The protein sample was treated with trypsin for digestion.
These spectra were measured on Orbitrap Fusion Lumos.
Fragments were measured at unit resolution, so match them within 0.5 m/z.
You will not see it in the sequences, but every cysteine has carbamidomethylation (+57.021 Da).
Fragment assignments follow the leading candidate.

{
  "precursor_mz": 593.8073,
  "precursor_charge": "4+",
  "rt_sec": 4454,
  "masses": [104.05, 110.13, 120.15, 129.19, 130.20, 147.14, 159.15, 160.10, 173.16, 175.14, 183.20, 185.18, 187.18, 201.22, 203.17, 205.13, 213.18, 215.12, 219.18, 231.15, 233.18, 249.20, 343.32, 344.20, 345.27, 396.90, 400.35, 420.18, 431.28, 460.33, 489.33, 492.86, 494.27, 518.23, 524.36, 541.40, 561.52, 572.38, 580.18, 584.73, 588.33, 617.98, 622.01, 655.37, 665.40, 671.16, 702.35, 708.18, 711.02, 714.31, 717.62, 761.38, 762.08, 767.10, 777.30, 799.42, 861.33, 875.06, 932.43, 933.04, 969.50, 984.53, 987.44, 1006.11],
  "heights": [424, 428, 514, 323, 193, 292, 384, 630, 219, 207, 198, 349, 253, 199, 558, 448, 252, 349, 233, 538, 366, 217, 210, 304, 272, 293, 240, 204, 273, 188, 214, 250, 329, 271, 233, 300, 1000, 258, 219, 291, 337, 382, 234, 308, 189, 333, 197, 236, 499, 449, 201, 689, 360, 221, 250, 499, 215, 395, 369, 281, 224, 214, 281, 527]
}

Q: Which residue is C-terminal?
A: K = lysine.

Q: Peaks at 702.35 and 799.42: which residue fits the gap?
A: The gap is 97.07, which matches proline (P), residue mass 97.05.

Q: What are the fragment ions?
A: 104.05 imm M; 110.13 imm H; 120.15 imm F; 129.19 y1-H2O; 147.14 y1; 159.15 imm W; 187.18 y3++; 205.13 a2; 233.18 b2; 400.35 y8++; 492.86 y10++; 561.52 y11++; 617.98 y12++; 671.16 y18+++; 702.35 y7; 711.02 y13++; 714.31 y19+++ or b12-H2O++; 761.38 y14++; 799.42 y8; 875.06 y16++; 932.43 y17++; 984.53 y10; 1006.11 y18++

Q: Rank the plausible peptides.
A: {"MTEFDNLTWLHGKPQGSGLLK": "secure"}

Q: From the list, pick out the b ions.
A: b2.

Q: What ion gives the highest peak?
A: The peak at m/z 561.52 belongs to y11++, i.e. the last 11 residues (HGKPQGSGLLK), charge 2+.

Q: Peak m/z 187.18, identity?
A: Identity of m/z 187.18: y3++ - the last 3 residues (LLK), charge 2+.